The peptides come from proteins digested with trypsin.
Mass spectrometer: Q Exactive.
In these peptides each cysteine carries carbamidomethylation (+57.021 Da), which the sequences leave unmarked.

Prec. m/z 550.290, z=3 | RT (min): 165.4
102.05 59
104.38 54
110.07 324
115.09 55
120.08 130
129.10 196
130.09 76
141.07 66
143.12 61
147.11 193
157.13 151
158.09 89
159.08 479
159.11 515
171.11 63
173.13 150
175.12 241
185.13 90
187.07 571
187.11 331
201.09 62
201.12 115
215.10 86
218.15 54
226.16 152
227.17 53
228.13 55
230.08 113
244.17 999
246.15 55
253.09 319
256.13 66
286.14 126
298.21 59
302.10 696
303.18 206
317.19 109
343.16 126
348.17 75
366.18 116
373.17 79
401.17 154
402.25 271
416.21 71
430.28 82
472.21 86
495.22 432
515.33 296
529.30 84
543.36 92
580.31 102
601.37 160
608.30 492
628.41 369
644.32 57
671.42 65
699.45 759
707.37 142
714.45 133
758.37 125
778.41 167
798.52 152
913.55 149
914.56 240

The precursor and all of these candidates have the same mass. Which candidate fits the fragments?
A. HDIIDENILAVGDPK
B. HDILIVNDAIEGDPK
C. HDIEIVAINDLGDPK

C, HDIEIVAINDLGDPK. A count of matched b and y ions gives 5 for A, 5 for B and 12 for C.

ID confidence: 99%
Matched peaks: 147.11 [y1]; 244.17 [y2]; 416.21 [y4]; 529.30 [y5]; 644.32 [y6]; 758.37 [y7]; 253.09 [b2]; 366.18 [b3]; 495.22 [b4]; 608.30 [b5]; 707.37 [b6]; 778.41 [b7]; 129.10 [y1-18]; 130.09 [y1-17]; 226.16 [y2-18]; 348.17 [b3-18]; 580.31 [a5]; 286.14 [int DLG]; 343.16 [int IND]; 401.17 [int DLGD]; 102.05 [imm E]; 110.07 [imm H]